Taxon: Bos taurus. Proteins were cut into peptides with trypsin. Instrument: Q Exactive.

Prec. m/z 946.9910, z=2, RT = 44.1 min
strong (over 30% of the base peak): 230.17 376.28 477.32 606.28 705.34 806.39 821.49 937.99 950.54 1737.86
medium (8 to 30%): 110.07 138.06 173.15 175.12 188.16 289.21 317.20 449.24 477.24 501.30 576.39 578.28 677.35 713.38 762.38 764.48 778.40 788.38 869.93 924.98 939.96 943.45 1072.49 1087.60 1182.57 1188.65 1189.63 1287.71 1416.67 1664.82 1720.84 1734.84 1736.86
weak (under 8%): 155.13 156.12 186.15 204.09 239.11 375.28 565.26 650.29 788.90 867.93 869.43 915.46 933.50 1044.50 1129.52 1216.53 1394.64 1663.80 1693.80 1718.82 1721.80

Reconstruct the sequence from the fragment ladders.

The precursor m/z of 946.9910 at charge 2+ translates to a neutral mass of 1891.967 Da.

The y ladder begins at 19.018 (water plus a proton) and is read from the C-terminus:
y1 376.28: +357.26 = K(+229.16)
y2 477.32: +101.04 = T
y3 576.39: +99.07 = V
y5 764.48: +188.09 = possibly S + T (order not shown)
y6 821.49: +57.01 = G
y7 950.54: +129.05 = E
y8 1087.60: +137.06 = H
y9 1188.65: +101.05 = T
y10 1287.71: +99.06 = V
Subtracting the last y ion from MH+: 605.26 = a stretch of undetermined residues

b ladder from the N-terminus, baseline proton = 1.007:
b1 317.20: +316.19 = S with the terminal +229.16
b2 477.24: +160.04 = C(+57.02)
b3 606.28: +129.04 = E
b4 705.34: +99.06 = V
b5 806.39: +101.05 = T
b6 943.45: +137.06 = H
b7 1072.49: +129.04 = E
b8 1129.52: +57.03 = G
b? 1416.67: +287.15 = possibly M + R (order not shown)
MH+ - H2O - last b ion: 458.29 = possibly K(+229.16) + T (order not shown)

Result: [TMT6plex]-SC[Carbamidomethyl]EVTHEG<188.09>VTK[TMT6plex], incomplete where a mass is shown.

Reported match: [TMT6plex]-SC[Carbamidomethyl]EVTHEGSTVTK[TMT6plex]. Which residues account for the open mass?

The gap of 188.09 is ST, calculated 188.080.
The peptide's calculated mass is 1891.972 Da.

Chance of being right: 99%
Labelled peaks:
110.07	H immonium
230.17	whole tag
239.11	TH internal
289.21	a1
317.20	b1
376.28	y1
449.24	a2
477.24	b2
477.32	y2
565.26	b8++
576.39	y3
578.28	a3
606.28	b3
650.29	b10-H2O++
677.35	a4
705.34	b4
764.48	y5
778.40	a5
788.38	b5-H2O
788.90	y12++
806.39	b5
821.49	y6
915.46	a6
933.50	y7-NH3
937.99	precursor-H2O++
943.45	b6
950.54	y7
1044.50	a7
1072.49	b7
1087.60	y8
1129.52	b8
1188.65	y9
1216.53	b9
1287.71	y10
1416.67	b11